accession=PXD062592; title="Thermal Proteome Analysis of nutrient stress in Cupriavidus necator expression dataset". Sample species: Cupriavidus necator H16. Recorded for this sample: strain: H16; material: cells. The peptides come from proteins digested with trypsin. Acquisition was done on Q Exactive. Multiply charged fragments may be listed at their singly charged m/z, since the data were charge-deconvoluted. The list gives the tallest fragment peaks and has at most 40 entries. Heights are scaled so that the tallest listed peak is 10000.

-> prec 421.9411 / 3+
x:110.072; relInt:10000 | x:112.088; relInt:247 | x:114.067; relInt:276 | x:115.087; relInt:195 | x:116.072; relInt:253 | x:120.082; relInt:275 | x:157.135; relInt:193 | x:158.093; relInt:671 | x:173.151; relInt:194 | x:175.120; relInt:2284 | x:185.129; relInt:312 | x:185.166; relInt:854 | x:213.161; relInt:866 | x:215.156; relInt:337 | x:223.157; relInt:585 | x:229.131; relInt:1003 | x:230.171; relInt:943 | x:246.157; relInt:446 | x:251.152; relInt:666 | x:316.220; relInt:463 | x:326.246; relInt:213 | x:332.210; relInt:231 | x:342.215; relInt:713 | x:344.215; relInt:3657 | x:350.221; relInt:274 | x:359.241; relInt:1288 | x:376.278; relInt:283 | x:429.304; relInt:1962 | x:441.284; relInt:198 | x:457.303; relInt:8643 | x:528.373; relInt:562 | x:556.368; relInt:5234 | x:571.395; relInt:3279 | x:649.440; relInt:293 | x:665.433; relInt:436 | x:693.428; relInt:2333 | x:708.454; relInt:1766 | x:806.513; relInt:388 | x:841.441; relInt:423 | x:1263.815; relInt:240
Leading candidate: (+229.16)-NIVHLVLAR (prob. 99%)
PTMs: a TMT 6/10/11-plex tag on the N-terminus; Monoisotopic mass: 1262.8026 Da; Mass error: -0.9 ppm; Neutral mass: 1262.801 Da
Annotated peaks:
imm(H): 110.07
b2: 457.30
b3: 556.37
b1: 344.22
y5: 571.40
b4: 693.43
y1: 175.12
a2: 429.30
y6: 708.45
y3: 359.24
y2-NH3: 229.13
cleaved tag: 230.17
int(IV): 213.16
int(IV-CO): 185.17
y3-NH3: 342.22
y1-NH3: 158.09
int(HL): 251.15
int(HL-CO): 223.16
a3: 528.37
a1: 316.22
y2: 246.16
a4: 665.43
b5: 806.51
int(LA): 185.13
int(IVH): 350.22
imm(R-NH3): 112.09
precursor: 1263.82
int(LVL): 326.25
y4-NH3: 441.28
int(LA-CO): 157.14